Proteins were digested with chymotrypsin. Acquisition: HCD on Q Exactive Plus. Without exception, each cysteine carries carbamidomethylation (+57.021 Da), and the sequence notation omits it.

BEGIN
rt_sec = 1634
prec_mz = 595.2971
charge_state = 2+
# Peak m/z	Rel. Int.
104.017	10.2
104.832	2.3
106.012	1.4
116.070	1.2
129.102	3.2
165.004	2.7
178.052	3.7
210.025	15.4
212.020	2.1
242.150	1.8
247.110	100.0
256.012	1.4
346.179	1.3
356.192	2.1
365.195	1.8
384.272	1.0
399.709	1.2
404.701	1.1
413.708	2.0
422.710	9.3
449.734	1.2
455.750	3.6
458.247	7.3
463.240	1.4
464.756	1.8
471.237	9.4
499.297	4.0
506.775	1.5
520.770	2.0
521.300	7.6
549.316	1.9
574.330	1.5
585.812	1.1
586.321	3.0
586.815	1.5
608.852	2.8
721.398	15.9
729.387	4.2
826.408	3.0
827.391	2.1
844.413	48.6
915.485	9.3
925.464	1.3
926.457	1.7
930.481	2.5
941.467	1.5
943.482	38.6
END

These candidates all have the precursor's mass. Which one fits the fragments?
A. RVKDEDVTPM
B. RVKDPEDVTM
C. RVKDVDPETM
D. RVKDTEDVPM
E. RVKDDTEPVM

D
Series b and y, matched ions: 5 for A, 3 for B, 3 for C, 10 for D and 8 for E.

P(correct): 99%
Ion assignments: y2 247.110, y3 346.179, b3 384.272, b4 499.297, b6 729.387, b6²⁺ 365.195, b7 844.413, b7²⁺ 422.710, b8 943.482, b9²⁺ 520.770, b6-H2O²⁺ 356.192, b7-H2O 826.408, b7-NH3 827.391, b7-H2O²⁺ 413.708, b8-H2O 925.464, b8-NH3 926.457, b8-H2O²⁺ 463.240, a8 915.485